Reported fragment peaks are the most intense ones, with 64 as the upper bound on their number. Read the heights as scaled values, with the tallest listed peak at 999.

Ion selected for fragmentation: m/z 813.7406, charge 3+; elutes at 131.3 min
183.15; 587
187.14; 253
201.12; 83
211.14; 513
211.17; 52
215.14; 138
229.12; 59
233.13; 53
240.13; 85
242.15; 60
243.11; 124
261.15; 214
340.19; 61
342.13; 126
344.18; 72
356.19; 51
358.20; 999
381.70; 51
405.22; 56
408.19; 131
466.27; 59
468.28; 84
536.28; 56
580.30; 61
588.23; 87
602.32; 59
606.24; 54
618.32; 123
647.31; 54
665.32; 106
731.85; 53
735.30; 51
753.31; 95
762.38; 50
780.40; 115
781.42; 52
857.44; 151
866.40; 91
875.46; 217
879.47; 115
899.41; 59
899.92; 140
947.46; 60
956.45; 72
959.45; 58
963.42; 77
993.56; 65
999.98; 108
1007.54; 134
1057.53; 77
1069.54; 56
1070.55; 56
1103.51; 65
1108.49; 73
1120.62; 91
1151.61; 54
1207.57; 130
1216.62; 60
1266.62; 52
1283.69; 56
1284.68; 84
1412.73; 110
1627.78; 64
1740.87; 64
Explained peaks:
ion	m/z
b2-H2O	240.13
y2	261.15
y3-H2O	340.19
PED internal	342.13
IQN internal	356.19
y3	358.20
b6²⁺	381.70
PYF internal	408.19
KPYF internal	536.28
PEDYT internal	606.24
b5-H2O	647.31
b5	665.32
b12-H2O²⁺	731.85
PEDYTF internal	753.31
b6	762.38
b7-H2O	857.44
b7	875.46
b13	1627.78
b14	1740.87
Putative peptide: EKPYFPIPEDYTFIQNVPLE 90%
Molecular formula: C117H167N23O34
Calculated mass: 2438.2046 Da
Mass error: -1.9 ppm
Observed mass: 2438.200 Da
Order taken from the database: E1-F5, P8-F13, Q15-V17, L19-E20

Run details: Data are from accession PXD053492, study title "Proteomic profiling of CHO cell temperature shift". The analysed material came from Cricetulus griseus. The sample: strain: CHO-K1 (monoclonal antibody producing); material: cells; medium: SFM-II; treatment: temperature shift to 31 °C. The proteins had been digested by trypsin. Fragmentation was carried out by HCD, with Orbitrap Eclipse as the instrument.